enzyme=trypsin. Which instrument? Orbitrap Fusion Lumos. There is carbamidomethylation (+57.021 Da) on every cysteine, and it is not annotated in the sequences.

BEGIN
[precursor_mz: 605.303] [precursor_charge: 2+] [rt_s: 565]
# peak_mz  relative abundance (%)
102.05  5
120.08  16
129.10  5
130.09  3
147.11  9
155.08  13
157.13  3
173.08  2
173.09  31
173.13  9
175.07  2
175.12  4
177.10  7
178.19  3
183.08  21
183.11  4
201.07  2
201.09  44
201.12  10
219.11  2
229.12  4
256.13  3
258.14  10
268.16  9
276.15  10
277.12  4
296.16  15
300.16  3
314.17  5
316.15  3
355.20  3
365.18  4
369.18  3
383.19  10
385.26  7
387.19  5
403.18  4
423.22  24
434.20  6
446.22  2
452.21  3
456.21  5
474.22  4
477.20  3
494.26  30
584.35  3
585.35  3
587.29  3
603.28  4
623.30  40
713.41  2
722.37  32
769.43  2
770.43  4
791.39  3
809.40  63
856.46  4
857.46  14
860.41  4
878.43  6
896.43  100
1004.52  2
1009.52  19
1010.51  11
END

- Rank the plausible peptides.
  EALSSVEAFEK, probability 99%

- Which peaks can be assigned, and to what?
  a1 = 102.05 | Imm-F = 120.08 | y1-H2O = 129.10 | y1-NH3 = 130.09 | y1 = 147.11 | a2 = 173.09 | SS internal = 175.07 | b2-H2O = 183.08 | b2 = 201.09 | AF internal = 219.11 | VE internal = 229.12 | y2-H2O = 258.14 | y2 = 276.15 | FE internal = 277.12 | b3-H2O = 296.16 | VEA internal = 300.16 | b3 = 314.17 | SVE internal = 316.15 | b4-H2O = 383.19 | SVEA internal = 387.19 | SSVE internal = 403.18 | y3 = 423.22 | EAFE internal = 477.20 | y4 = 494.26 | y5 = 623.30 | y6 = 722.37 | y7-H2O = 791.39 | y7 = 809.40 | y8-H2O = 878.43 | y8 = 896.43 | y9 = 1009.52

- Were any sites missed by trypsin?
  There are none.

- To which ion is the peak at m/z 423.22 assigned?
  The annotation at m/z 423.22 is y3, which stands for the last 3 residues (FEK), charge 1+.

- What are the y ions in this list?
  y1, y2, y3, y4, y5, y6, y7, y8 and y9.